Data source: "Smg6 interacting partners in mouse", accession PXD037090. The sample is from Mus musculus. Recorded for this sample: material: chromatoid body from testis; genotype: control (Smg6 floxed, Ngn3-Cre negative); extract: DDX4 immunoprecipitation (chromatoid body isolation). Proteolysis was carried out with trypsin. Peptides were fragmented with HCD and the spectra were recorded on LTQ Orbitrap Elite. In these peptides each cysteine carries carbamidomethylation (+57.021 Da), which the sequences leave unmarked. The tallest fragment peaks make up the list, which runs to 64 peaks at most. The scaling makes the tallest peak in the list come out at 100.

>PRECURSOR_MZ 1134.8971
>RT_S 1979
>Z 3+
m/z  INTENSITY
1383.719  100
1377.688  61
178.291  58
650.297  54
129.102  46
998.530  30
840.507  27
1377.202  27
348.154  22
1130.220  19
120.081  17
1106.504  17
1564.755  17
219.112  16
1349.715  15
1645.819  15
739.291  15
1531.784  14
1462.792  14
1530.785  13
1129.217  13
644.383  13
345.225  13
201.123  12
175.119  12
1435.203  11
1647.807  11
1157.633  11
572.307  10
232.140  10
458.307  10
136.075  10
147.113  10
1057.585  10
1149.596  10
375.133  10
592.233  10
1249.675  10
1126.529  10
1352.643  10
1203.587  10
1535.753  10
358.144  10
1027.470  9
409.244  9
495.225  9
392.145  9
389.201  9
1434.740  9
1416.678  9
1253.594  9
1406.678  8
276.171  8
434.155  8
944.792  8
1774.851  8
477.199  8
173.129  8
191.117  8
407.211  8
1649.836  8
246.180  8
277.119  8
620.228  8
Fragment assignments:
- 147.113: y(1) +K
- 246.180: y(2) +V
- 409.244: y(3) +Y
- 572.307: y(4) +Y
- 998.530: y(8)
- 1349.715: y(11) +TLH
- 1462.792: y(12) +L
- 1377.202: y(23)^2
- 276.171: b(2) +KF
- 407.211: b(3) +M
- 650.297: b(5) +QD
- 1106.504: b(9)
- 1352.643: b(11) +FV
- 1027.470: b(17)^2
- 129.102: y(1)-H2O
- 389.201: b(3)-H2O
- 1129.217: parent-NH3^3
- 358.144: internal-PME
- 375.133: internal-MQD
- 477.199: internal-FVDD
- 120.081: immonium F
- 136.075: immonium Y
Ranked matches:
  KFMQDPMEVFVDDETKLTLHGLQQYYVK (strong, 90%)
Modified residues: none
Formula: C155H236N36O46S2
Mass error: +0.6 ppm
Explained intensity: 35%
Backbone bonds with an ion: 12 of 27
Protein match: ATP-dependent RNA helicase DDX39A (Ddx39a, Q8VDW0)
Position in protein: 240-267
Organism: Mus musculus
Residues whose order the peaks leave open: K1-F2, Q4-D5, P6-V9, F10-V11, D12-K16, T18-H20, G21-Q24